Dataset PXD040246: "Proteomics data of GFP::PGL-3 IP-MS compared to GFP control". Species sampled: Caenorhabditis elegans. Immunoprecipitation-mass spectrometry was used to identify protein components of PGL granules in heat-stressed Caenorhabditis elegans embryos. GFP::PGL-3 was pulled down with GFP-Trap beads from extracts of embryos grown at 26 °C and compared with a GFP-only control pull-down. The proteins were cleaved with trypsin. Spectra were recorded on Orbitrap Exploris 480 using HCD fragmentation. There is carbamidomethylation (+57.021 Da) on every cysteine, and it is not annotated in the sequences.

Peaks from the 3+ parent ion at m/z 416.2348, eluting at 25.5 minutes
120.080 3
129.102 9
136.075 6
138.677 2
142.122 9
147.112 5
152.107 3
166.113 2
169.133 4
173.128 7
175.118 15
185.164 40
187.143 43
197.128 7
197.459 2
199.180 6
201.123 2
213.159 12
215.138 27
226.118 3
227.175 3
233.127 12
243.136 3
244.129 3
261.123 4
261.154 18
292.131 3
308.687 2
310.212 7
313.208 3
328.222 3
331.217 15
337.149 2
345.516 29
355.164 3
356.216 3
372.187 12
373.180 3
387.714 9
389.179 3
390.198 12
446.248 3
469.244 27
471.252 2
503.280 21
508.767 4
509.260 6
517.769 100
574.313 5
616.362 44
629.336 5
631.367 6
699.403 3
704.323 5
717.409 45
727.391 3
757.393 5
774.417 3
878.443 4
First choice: VLPYQSIDRR
Estimated confidence: firm, 99%
Next best: none found
Modifications: none
Theoretical neutral mass: 1245.6830 Da
Error: -0.3 ppm
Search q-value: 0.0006
Protein: Piwi domain-containing protein (csr-1, H2KZD5)
Neutral mass: 1245.683 Da
Identified fragments:
120.080 3 ?
129.102 9 ?
136.075 6 immonium Y
138.677 2 ?
142.122 9 ?
147.112 5 ?
152.107 3 ?
166.113 2 y2(2+)
169.133 4 ?
173.128 7 internal SI-CO
175.118 15 y1
185.164 40 a2
187.143 43 ?
197.128 7 ?
197.459 2 ?
199.180 6 ?
201.123 2 internal SI
213.159 12 b2
215.138 27 ?
226.118 3 ?
227.175 3 ?
233.127 12 internal PY-CO
243.136 3 ?
244.129 3 ?
261.123 4 internal PY
261.154 18 ?
292.131 3 ?
308.687 2 ?
310.212 7 b3
313.208 3 y2-H2O
328.222 3 ?
331.217 15 y2
337.149 2 ?
345.516 29 y8(3+)
355.164 3 ?
356.216 3 ?
372.187 12 ?
373.180 3 ?
387.714 9 y6(2+)
389.179 3 internal PYQ
390.198 12 ?
446.248 3 y3
469.244 27 y7(2+)
471.252 2 ?
503.280 21 ?
508.767 4 y8-H2O(2+)
509.260 6 y8-NH3(2+)
517.769 100 y8(2+)
574.313 5 y9(2+)
616.362 44 ?
629.336 5 y5-NH3
631.367 6 ?
699.403 3 ?
704.323 5 internal PYQSID
717.409 45 ?
727.391 3 ?
757.393 5 y6-NH3
774.417 3 y6
878.443 4 ?